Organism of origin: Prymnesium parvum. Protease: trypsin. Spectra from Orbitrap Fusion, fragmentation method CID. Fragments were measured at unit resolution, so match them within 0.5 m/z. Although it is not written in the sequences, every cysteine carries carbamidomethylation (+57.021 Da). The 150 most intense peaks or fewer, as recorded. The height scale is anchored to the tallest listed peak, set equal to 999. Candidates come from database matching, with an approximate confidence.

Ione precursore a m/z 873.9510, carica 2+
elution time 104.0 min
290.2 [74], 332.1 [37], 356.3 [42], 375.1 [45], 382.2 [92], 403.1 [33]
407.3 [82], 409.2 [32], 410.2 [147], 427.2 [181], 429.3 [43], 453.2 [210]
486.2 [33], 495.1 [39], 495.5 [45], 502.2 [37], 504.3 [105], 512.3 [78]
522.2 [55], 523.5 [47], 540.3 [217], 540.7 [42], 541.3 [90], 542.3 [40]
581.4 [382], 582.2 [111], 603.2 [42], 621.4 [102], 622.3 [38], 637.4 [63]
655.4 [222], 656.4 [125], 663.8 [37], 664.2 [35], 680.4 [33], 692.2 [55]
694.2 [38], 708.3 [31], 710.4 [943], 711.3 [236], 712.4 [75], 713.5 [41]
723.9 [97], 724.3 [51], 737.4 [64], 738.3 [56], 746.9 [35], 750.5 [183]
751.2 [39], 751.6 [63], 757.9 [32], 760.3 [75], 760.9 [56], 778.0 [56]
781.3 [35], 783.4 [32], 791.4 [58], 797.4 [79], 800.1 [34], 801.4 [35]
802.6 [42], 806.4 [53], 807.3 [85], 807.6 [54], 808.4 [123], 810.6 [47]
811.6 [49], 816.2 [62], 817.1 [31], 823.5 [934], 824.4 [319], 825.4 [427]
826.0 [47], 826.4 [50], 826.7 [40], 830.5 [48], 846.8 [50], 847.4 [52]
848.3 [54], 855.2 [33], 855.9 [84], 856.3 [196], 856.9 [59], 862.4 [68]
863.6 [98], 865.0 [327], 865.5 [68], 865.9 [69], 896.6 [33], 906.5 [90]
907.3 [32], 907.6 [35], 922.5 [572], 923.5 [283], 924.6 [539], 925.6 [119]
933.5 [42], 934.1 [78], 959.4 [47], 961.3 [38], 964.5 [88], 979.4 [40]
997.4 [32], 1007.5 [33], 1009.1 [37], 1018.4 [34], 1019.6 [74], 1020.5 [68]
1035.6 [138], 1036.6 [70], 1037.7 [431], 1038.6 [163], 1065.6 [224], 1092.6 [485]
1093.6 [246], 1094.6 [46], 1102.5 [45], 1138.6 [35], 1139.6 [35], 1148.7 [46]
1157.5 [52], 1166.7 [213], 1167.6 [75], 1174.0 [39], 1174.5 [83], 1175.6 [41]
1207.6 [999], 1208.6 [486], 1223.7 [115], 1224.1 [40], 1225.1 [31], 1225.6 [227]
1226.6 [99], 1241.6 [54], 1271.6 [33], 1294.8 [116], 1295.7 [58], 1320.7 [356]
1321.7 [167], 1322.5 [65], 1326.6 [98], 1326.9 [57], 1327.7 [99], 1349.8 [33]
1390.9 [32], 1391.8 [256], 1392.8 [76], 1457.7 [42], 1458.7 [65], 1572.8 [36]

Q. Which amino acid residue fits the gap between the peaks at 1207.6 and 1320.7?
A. The gap amounts to 113.1; the matching residue is leucine or isoleucine (L/I) at residue mass 113.1.

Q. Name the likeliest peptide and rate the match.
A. GGLQAIDGLVIEQYDR - 0.99

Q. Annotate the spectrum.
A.
ion	m/z
y2+	290.2
b4+	356.3
b5-H2O+	409.2
b5-NH3+	410.2
b5+	427.2
y3+	453.2
a6+	512.3
b6+	540.3
y4+	581.4
y4+ isotope	582.2
b7-H2O+	637.4
b7+	655.4
b7+ isotope	656.4
y5+	710.4
y5+ isotope	711.3
b8+	712.4
b8+ isotope	713.5
y6-NH3+	806.4
y6+	823.5
y6+ isotope	824.4
b9+	825.4
precursor-H2O++	865.0
b10-H2O+	906.5
b10-H2O+ isotope	907.3
y7+	922.5
y7+ isotope	923.5
b10+	924.6
b10+ isotope	925.6
b11-H2O+	1019.6
y8+	1035.6
y8+ isotope	1036.6
b11+	1037.7
b11+ isotope	1038.6
y9+	1092.6
y9+ isotope	1093.6
b12-H2O+	1148.7
b12+	1166.7
b12+ isotope	1167.6
y10+	1207.6
y10+ isotope	1208.6
b13+	1294.8
b13+ isotope	1295.7
y11+	1320.7
y11+ isotope	1321.7
y12+	1391.8
y12+ isotope	1392.8
b14+	1457.7
b15+	1572.8